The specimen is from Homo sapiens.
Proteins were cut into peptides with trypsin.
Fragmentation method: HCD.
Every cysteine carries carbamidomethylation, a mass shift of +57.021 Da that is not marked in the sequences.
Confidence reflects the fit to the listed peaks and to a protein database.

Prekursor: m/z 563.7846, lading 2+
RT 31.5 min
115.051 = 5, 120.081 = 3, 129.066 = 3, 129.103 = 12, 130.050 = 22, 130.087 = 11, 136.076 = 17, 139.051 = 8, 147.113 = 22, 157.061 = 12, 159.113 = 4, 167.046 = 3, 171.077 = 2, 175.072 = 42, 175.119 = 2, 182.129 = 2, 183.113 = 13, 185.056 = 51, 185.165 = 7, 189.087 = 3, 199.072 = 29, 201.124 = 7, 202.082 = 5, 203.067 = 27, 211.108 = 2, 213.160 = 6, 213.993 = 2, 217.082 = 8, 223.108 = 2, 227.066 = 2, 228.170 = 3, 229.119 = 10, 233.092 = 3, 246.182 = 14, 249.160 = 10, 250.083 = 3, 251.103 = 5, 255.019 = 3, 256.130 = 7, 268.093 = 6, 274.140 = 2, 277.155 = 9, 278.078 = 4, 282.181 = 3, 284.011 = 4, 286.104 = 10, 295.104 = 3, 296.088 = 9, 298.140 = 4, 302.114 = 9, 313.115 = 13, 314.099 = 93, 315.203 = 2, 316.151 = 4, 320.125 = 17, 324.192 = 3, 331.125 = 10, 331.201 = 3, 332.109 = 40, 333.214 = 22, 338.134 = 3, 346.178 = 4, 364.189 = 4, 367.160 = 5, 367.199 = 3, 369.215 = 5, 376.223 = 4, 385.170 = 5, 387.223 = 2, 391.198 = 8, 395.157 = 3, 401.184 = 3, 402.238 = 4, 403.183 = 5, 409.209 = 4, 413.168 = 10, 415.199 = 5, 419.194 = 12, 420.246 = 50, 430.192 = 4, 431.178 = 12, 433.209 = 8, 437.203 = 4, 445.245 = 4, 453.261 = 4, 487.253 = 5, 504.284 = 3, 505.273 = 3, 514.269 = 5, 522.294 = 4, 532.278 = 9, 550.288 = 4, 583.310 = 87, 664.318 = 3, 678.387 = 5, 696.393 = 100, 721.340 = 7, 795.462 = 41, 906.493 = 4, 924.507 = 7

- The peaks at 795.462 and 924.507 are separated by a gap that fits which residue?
  Difference 129.045, in line with glutamine (Q) with deamidation (residue mass 129.043).

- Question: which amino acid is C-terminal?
  Residue: lysine (K).

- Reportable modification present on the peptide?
  Yes: deamidation on Q3.

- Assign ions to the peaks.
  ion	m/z
y1-18	129.103
y1-17	130.087
immonium Y	136.076
y1	147.113
a2	175.072
b2-18	185.056
VI-28 internal	185.165
SQ[Deamidated]-28 internal	189.087
SQ[Deamidated]-18 internal	199.072
Q[Deamidated]V-28 internal	201.124
b2	203.067
VI internal	213.160
SQ[Deamidated] internal	217.082
YS-28 internal	223.108
y2-18	228.170
Q[Deamidated]V internal	229.119
YS-18 internal	233.092
y2	246.182
IY-28 internal	249.160
YS internal	251.103
SSV-18 internal	256.130
SSV internal	274.140
IY internal	277.155
SQ[Deamidated]V-18 internal	298.140
b3-18	314.099
y3-18	315.203
SQ[Deamidated]V internal	316.151
YSS-18 internal	320.125
b3	332.109
y3	333.214
YSS internal	338.134
IYS-18 internal	346.178
IYS internal	364.189
VIY internal	376.223
y4-18	402.238
a4	403.183
b4-18	413.168
y4	420.246
b4	431.178
YSSV internal	437.203
y5	583.310
y6-18	678.387
y6	696.393
y7	795.462
y8-18	906.493
y8	924.507

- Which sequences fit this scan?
  * DSQ[Deamidated]VIYSSVK: confident, 99%

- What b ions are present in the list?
  b2, b3 and b4.

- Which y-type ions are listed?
  y1, y2, y3, y4, y5, y6, y7 and y8.

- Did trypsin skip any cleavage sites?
  No missed sites.

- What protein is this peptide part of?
  Fc receptor-like protein 2 (FCRL2, Q96LA5), residues 497 to 506.